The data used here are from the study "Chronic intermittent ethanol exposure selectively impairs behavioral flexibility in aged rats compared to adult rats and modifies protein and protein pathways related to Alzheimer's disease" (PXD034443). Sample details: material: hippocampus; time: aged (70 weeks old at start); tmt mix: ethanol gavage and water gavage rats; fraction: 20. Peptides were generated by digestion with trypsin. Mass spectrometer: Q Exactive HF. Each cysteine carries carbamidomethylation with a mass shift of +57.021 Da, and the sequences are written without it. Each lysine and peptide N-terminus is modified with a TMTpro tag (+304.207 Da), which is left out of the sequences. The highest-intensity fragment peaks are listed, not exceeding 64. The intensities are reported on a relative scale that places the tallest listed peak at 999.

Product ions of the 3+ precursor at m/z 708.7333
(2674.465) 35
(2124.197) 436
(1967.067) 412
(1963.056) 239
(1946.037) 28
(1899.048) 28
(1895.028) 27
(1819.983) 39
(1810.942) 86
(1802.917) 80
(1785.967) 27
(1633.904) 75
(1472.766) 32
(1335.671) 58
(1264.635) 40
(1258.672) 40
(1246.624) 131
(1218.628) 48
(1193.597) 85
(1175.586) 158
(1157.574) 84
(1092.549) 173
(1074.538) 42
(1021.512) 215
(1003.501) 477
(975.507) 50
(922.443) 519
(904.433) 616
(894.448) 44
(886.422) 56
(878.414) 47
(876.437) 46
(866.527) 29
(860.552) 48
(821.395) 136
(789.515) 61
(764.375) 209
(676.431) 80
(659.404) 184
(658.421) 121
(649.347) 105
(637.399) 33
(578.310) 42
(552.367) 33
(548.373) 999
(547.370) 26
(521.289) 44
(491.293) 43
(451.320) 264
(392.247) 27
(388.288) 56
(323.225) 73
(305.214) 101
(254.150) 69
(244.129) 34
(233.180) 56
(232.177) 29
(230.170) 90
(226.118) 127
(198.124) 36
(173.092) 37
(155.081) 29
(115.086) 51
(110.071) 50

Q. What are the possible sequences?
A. SEGAN[+0.9840]GTVATAAIQPK
Match probability: 0.99
Next best: nothing close

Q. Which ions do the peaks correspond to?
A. y2 (548.373), b7-H2O (904.433), b7 (922.443), b8-H2O (1003.501), y1 (451.320), b8 (1021.512), b5 (764.375), y3-NH3 (659.404), b9 (1092.549), b10-H2O (1175.586), b6 (821.395), b11-H2O (1246.624), int QP (226.118), y3-H2O (658.421), b4 (649.347), cleaved tag (305.214), b10 (1193.597), y3 (676.431), y4 (789.515), b12 (1335.671), y5 (860.552), a7 (894.448), b2 (521.289), b9-H2O (1074.538), b3 (578.310), b11 (1264.635), int AT (173.092), int QP-CO (198.124), int ATA (244.129), int AT-H2O (155.081), b1 (392.247)